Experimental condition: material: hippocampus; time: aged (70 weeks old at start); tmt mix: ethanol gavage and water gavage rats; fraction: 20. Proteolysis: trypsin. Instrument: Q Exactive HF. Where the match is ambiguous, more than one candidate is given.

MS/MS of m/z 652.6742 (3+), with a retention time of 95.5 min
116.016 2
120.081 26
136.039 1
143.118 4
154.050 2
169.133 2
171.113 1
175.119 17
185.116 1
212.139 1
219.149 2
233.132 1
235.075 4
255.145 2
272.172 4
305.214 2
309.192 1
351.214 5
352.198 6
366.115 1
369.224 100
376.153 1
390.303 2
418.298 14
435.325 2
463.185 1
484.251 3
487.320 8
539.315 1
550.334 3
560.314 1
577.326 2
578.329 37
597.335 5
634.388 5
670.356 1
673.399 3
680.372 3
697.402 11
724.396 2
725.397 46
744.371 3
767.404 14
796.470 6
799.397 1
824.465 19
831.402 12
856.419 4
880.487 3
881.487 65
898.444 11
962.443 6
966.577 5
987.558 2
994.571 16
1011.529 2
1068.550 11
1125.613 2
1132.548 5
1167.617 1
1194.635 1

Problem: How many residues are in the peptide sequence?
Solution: The peptide has 14 residues.

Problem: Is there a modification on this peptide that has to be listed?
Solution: Yes, this peptide has a TMTpro tag on the N-terminus, carbamidomethylation on C2 and oxidation on M9.

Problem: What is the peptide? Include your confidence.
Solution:
- [TMTpro]-LC[Carbamidomethyl]FVGLMSM[Oxidation]IDPPR	0.99

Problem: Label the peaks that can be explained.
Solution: imm F at 120.081, int GL-CO at 143.118, int GL at 171.113, y1 at 175.119, y3^2+ at 185.116, int SM[Oxidation] at 235.075, y2-NH3 at 255.145, y2 at 272.172, cleaved tag at 305.214, y3-H2O at 351.214, y3-NH3 at 352.198, int MSM[Oxidation] at 366.115, y3 at 369.224, int M[Oxidation]ID at 376.153, a1 at 390.303, b1 at 418.298, int SM[Oxidation]ID at 463.185, y4 at 484.251, a2 at 550.334, b2-H2O at 560.314, b2 at 578.329, y5 at 597.335, y6-CH4SO at 680.372, a3 at 697.402, b3 at 725.397, y6 at 744.371, y7-CH4SO at 767.404, a4 at 796.470, b4 at 824.465, y7 at 831.402, b5 at 881.487, y8-CH4SO at 898.444, y8 at 962.443, a6 at 966.577, b6 at 994.571, y9-CH4SO at 1011.529, y10-CH4SO at 1068.550, b7 at 1125.613, y10 at 1132.548, y11-CH4SO at 1167.617, b8-H2O at 1194.635

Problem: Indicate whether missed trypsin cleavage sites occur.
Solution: There are none.

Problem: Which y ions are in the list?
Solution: y1, y2, y3, y4, y5, y6, y7, y8 and y10.

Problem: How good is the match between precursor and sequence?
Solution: The error is +0.2 ppm, given a calculated m/z of 652.6741.

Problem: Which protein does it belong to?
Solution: Sodium/potassium-transporting ATPase subunit alpha-2 (Atp1a2, P06686), residues 580 to 593 (not unique: other genes encoding it, 1).